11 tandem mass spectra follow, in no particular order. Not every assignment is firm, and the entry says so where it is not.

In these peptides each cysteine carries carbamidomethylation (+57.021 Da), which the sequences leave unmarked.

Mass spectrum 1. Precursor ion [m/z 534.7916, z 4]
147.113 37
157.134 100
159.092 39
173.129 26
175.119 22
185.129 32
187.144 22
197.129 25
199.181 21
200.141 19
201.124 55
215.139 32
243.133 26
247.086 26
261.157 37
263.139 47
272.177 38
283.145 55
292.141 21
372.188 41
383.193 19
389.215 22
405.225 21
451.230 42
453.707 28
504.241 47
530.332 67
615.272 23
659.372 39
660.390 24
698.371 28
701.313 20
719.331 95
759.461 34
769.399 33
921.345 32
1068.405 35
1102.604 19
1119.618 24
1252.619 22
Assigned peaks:
| m/z | ion |
|---|---|
| 530.332 | y6 |
| 147.113 | y1 |
Leading candidate: TGHRSDLALAPTPTTSAAALGK
Match confidence: weak, 60%

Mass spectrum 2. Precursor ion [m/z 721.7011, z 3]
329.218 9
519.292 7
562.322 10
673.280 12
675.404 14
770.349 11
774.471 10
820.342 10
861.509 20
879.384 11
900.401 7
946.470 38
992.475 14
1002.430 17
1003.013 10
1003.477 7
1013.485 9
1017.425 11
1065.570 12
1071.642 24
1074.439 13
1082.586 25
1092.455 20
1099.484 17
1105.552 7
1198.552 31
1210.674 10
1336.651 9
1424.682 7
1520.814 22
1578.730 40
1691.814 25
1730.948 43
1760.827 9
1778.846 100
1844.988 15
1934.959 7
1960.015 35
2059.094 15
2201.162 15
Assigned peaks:
| m/z | ion |
|---|---|
| 1778.846 | y15 |
| 1578.730 | y13 |
| 946.470 | y16^2 |
| 1691.814 | y14 |
| 992.475 | y8 |
| 879.384 | y7 |
| 1003.013 | y17^2 |
| 1760.827 | y15-H2O |
| 1105.552 | y9 |
Leading candidate: GTLLSLSEQELLDCDKVDK
Match confidence: strong, 90%
Matched intensity: 35%
Probable co-eluting peptide: REEEEFNTGPLSVLTQSVK (3+, m/z 721.70): y5 562.322, b5 673.280, y6 675.404, y7 774.471, b6 820.342, y8 861.509, y10 1071.642, b9 1092.455

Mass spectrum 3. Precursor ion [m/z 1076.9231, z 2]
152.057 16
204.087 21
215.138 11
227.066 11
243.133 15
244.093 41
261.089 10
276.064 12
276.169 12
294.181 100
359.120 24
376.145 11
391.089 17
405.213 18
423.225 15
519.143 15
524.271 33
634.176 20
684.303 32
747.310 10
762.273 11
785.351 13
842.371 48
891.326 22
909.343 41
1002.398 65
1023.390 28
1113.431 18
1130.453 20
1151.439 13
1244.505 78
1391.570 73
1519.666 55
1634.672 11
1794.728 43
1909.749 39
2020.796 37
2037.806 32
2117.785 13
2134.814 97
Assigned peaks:
| m/z | ion |
|---|---|
| 294.181 | y2 |
| 1244.505 | y10 |
| 1391.570 | y11 |
| 1002.398 | y8 |
| 1519.666 | y12 |
| 842.371 | y7 |
| 1794.728 | y14 |
| 909.343 | b7 |
| 244.093 | b2 |
| 1909.749 | y15 |
| 2020.796 | y16-NH3 |
| 524.271 | y4 |
| 684.303 | y5 |
| 2037.806 | y16 |
| 1023.390 | b8 |
| 359.120 | b3 |
| 891.326 | b7-H2O |
| 634.176 | b5 |
| 1130.453 | y9 |
| 1113.431 | y9-NH3 |
| 405.213 | y3-H2O |
| 391.089 | DCD internal |
| 423.225 | y3 |
| 519.143 | b4 |
| 785.351 | y6 |
| 1151.439 | b9 |
| 276.064 | DC internal |
| 276.169 | y2-H2O |
| 227.066 | b2-NH3 |
| 762.273 | b6 |
| 1634.672 | y13 |
Leading candidate: DQDCDKFNQCGTCTEFK
Match confidence: very strong, 99%
Matched intensity: 83%

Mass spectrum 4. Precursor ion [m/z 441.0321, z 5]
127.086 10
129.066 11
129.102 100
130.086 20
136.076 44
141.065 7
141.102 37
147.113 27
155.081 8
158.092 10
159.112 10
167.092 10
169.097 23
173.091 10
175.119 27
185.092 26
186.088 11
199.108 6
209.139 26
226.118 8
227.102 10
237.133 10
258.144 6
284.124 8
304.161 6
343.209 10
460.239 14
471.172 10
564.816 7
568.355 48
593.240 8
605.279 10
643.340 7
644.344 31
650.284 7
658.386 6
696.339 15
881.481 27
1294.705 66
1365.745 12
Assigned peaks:
| m/z | ion |
|---|---|
| 1294.705 | y11 |
| 568.355 | y5 |
| 175.119 | y1 |
| 1365.745 | y12 |
| 186.088 | b2 |
| 343.209 | y3 |
| 158.092 | a2 |
| 471.172 | PEED internal |
| 284.124 | GPE internal |
| 226.118 | AGP internal |
| 650.284 | b8-H2O |
Leading candidate: GQAGPEGAAPAPEEDKKPKPAR
Match confidence: strong, 90%
Matched intensity: 29%

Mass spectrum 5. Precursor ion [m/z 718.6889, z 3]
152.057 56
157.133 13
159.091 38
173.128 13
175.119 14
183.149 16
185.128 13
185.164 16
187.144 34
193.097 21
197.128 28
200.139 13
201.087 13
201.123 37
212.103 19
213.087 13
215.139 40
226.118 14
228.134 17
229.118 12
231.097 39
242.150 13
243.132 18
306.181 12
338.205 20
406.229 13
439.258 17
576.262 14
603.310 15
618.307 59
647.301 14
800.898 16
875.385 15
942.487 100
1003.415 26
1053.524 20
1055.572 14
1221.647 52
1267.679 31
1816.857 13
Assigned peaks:
| m/z | ion |
|---|---|
| 942.487 | y9 |
| 618.307 | y6 |
| 201.123 | y2-NH3 |
| 197.128 | a2 |
| 338.205 | b3 |
| 439.258 | b4 |
| 800.898 | y14^2 |
| 1055.572 | y10 |
| 200.139 | y2-H2O |
| 1816.857 | y16 |
| 406.229 | y4 |
Leading candidate: (-17.03)-QLLTDFCTHLPNLPDSTAK
Match confidence: strong, 90%
Matched intensity: 34%

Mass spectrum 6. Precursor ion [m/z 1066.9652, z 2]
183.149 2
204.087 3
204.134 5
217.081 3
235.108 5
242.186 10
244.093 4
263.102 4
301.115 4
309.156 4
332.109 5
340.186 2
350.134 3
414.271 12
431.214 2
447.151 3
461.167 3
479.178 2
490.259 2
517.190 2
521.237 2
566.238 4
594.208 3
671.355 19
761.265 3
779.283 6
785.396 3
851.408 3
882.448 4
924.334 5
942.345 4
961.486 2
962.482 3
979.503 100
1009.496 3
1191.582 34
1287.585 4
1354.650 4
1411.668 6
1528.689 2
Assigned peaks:
| m/z | ion |
|---|---|
| 979.503 | y9 |
| 1191.582 | y11 |
| 671.355 | y6 |
| 414.271 | y4 |
| 779.283 | b7 |
| 1411.668 | y13 |
| 235.108 | a2 |
| 332.109 | SED internal |
| 924.334 | b8-H2O |
| 204.134 | y2 |
| 942.345 | b8 |
| 882.448 | y8 |
| 566.238 | PPNPC internal |
| 309.156 | PPN internal |
| 263.102 | b2 |
| 244.093 | DQ internal |
| 1354.650 | y12 |
| 301.115 | DQG internal |
| 217.081 | SE internal |
| 785.396 | y7 |
| 350.134 | b3 |
| 594.208 | b5 |
| 461.167 | b4-H2O |
| 962.482 | y9-NH3 |
| 490.259 | y9^2 |
| 479.178 | b4 |
| 521.237 | PDPPN internal |
Leading candidate: DFSEDQGYPDPPNPCPLGK
Match confidence: very strong, 99%
Matched intensity: 86%

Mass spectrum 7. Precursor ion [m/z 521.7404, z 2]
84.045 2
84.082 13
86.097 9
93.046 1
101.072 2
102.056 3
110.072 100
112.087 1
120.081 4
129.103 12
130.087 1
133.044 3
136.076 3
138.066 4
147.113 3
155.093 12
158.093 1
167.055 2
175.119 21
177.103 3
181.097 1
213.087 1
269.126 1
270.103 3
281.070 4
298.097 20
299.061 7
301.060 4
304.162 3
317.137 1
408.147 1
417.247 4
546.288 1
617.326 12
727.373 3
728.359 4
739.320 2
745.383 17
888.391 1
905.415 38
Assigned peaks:
| m/z | ion |
|---|---|
| 110.072 | immonium H |
| 905.415 | y7 |
| 175.119 | y1 |
| 298.097 | b2 |
| 745.383 | y6 |
| 617.326 | y5 |
| 86.097 | immonium L/I |
| 417.247 | y3 |
| 728.359 | y6-NH3 |
| 102.056 | immonium E |
| 270.103 | a2 |
| 727.373 | y6-H2O |
| 133.044 | immonium C(cam) |
| 304.162 | y2 |
| 84.045 | immonium E-H2O |
| 101.072 | immonium Q |
| 739.320 | b6 |
| 158.093 | y1-NH3 |
| 112.087 | immonium R-NH3 |
| 408.147 | b3-H2O |
| 546.288 | y4 |
| 888.391 | y7-NH3 |
Leading candidate: HCQAELER
Match confidence: very strong, 99%
Matched intensity: 77%

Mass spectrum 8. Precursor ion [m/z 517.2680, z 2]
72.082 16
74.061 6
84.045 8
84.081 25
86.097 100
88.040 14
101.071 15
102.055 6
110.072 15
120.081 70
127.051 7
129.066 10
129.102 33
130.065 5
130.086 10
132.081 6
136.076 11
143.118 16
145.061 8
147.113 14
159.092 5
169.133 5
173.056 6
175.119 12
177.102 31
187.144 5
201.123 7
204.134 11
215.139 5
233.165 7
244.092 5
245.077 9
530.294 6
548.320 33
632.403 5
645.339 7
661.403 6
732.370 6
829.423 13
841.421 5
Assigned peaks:
| m/z | ion |
|---|---|
| 86.097 | immonium L/I |
| 548.320 | y4 |
| 101.071 | a2 |
| 88.040 | immonium D |
| 175.119 | y1 |
| 136.076 | immonium Y |
| 129.066 | b2 |
| 84.045 | immonium E-H2O |
| 102.055 | immonium E |
| 661.403 | y5 |
| 244.092 | b3 |
Leading candidate: GADELPYLR
Match confidence: very strong, 99%
Matched intensity: 37%

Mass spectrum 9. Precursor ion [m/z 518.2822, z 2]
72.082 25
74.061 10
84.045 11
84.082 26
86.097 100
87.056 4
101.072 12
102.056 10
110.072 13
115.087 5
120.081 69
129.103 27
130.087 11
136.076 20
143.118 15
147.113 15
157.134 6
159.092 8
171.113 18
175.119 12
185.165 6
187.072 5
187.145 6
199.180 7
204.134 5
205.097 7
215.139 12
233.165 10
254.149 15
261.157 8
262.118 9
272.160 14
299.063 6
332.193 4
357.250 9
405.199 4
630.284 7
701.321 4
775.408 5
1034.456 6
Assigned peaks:
| m/z | ion |
|---|---|
| 86.097 | immonium L/I |
| 120.081 | immonium F |
| 129.103 | y1-H2O |
| 84.082 | immonium K-NH3 |
| 136.076 | immonium Y |
| 147.113 | y1 |
| 110.072 | immonium H |
| 101.072 | immonium Q |
| 130.087 | y1-NH3 |
| 84.045 | immonium Q-NH3 |
| 233.165 | a2 |
| 261.157 | b2 |
| 775.408 | y6 |
Leading candidate: LFLQYHSK
Match confidence: moderate, 80%

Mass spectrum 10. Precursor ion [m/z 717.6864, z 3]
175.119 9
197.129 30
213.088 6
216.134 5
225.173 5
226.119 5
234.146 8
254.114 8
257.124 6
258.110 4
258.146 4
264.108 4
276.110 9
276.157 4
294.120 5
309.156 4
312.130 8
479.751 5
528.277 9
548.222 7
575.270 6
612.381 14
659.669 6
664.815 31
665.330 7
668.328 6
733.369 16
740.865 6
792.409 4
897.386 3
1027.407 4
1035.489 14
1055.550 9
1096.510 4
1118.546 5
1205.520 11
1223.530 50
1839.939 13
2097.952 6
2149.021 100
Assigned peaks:
| m/z | ion |
|---|---|
| 1839.939 | y19 |
| 1055.550 | y11 |
| 528.277 | y11^2 |
| 312.130 | b3 |
| 234.146 | y2 |
| 659.669 | y20^3 |
| 740.865 | y15^2 |
| 216.134 | y2-H2O |
| 294.120 | b3-H2O |
| 479.751 | y10^2 |
| 1096.510 | b11 |
Leading candidate: SSHGSSKPQEAPHSVTAASASK
Match confidence: weak, 60%

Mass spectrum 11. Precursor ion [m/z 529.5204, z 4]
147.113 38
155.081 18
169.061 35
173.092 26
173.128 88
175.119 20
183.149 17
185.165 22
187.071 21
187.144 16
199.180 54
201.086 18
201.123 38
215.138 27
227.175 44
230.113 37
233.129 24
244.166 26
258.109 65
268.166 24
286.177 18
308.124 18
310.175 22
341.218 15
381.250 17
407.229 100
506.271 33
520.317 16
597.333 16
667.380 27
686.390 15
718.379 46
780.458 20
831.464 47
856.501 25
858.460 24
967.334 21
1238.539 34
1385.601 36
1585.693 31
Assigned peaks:
| m/z | ion |
|---|---|
| 407.229 | y3 |
| 147.113 | y1 |
| 1238.539 | b12 |
| 667.380 | y5 |
| 268.166 | GPL internal |
| 310.175 | y2 |
| 780.458 | y6 |
| 520.317 | y4 |
| 597.333 | b6 |
Leading candidate: KKGEPGPPDCDGPLFLPYK
Match confidence: strong, 90%
Matched intensity: 24%

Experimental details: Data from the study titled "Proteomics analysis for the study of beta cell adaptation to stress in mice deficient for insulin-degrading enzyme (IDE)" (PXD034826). In terms of species, the sample is from Mus musculus. The study asks how deficiency of insulin-degrading enzyme (IDE) affects protein homeostasis and the unfolded protein response in pancreatic beta cells. Islets from three IDE knockout and three wild-type non-obese diabetic (NOD) mice were compared by label-free proteomics, each sample injected three times. The digest was prepared with trypsin. Instrument used: timsTOF. Processing: isotope clusters collapsed and converted to charge 1; other peaks left as measured.